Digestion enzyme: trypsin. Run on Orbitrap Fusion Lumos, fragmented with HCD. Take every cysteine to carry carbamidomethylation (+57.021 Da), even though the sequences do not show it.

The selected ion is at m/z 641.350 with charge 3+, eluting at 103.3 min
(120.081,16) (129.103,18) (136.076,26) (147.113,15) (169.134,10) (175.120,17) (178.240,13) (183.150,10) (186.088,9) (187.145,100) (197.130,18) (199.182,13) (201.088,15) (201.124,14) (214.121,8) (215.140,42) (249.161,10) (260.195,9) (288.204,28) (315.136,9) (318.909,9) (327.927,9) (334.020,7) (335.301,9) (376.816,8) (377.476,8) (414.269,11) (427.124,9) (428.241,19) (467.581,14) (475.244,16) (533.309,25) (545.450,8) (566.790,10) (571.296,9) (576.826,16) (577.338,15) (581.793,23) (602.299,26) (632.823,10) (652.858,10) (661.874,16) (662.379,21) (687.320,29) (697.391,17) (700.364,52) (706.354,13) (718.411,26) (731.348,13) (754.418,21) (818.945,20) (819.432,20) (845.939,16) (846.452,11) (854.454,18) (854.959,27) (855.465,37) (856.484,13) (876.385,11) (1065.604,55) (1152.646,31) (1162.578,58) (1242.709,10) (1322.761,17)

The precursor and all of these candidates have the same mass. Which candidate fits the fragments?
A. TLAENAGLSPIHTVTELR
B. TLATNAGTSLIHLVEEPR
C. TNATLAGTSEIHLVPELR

A, namely TLAENAGLSPIHTVTELR.

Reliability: 0.99
What each peak is: 175.120 = y1; 186.088 = internal-NA; 187.145 = a2; 197.130 = b2-H2O; 201.088 = internal-AE; 201.124 = internal-LS; 215.140 = b2; 288.204 = y2; 428.241 = y7^2; 533.309 = y9^2; 576.826 = y10^2; 661.874 = y12^2; 662.379 = y12^2 13C; 697.391 = y13^2; 718.411 = y6; 754.418 = y14^2; 818.945 = y15^2; 845.939 = y16-NH3^2; 854.454 = y16^2; 854.959 = y16^2 13C; 855.465 = y7; 1065.604 = y9; 1152.646 = y10; 1322.761 = y12